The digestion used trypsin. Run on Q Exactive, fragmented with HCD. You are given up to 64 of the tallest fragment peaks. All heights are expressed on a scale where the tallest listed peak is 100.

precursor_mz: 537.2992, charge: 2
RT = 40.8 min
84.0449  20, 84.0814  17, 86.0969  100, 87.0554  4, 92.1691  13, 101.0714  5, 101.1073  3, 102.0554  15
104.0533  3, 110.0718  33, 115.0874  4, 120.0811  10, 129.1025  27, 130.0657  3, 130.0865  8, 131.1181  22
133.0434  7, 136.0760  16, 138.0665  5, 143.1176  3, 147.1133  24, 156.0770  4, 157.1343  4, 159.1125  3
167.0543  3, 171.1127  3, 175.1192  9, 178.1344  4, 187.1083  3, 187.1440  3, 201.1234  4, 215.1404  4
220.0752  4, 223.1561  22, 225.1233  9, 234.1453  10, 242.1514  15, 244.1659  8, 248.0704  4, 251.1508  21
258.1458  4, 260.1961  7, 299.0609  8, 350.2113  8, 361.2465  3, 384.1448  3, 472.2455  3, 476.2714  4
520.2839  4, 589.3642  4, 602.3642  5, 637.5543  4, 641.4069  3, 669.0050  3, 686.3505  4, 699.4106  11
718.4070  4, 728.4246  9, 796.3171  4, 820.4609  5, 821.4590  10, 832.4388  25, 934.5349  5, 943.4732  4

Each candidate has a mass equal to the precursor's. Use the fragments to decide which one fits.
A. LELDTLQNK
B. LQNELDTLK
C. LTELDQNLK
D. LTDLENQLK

Choice B, LQNELDTLK. b and y ions that find a matching peak: 1 for A, 8 for B, 3 for C and 3 for D.

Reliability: 99%
Matched peaks:
86.0969,immonium L/I
129.1025,y1-H2O
832.4388,y7
147.1133,y1
84.0449,immonium E-H2O
84.0814,immonium K-NH3
242.1514,b2
102.0554,immonium E
225.1233,b2-NH3
130.0865,y1-NH3
260.1961,y2
101.0714,immonium Q
476.2714,y4
87.0554,immonium N
943.4732,y8-NH3
718.4070,y6
589.3642,y5
101.1073,immonium K
472.2455,y8-NH3++
361.2465,y3